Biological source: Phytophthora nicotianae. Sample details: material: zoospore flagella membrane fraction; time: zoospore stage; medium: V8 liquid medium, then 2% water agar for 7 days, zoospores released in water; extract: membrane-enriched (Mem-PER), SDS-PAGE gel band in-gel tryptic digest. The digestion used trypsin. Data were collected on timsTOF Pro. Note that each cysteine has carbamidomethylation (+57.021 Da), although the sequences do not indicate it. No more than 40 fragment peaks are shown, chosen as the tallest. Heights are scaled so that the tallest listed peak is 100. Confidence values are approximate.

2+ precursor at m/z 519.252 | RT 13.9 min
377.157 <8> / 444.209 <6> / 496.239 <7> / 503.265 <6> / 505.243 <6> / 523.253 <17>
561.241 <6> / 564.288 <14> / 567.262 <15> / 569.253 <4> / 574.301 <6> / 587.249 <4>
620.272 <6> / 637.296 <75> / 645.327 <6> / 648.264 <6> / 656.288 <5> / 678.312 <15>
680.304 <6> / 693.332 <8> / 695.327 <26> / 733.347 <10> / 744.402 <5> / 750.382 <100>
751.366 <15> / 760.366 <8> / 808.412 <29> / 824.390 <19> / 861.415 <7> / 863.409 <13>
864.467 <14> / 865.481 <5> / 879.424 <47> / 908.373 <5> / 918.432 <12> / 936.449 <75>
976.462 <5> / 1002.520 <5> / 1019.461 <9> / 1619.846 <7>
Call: TGELNFNDK
Posterior probability: 99%
Next best: none
Mods: none
Molecular formula: C44H68N12O17
Calculated mass: 1036.4825 Da
Intensity explained: 55%
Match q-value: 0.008
Neutral mass: 1036.489 Da
Residues the ladder does not order: F6-K9
Peak labels:
- 750.382: y6
- 936.449: y8
- 637.296: y5
- 879.424: y7
- 523.253: y4
- 918.432: y8-H2O
- 733.347: y6-NH3
- 861.415: y7-H2O
- 620.272: y5-NH3
- 505.243: y4-H2O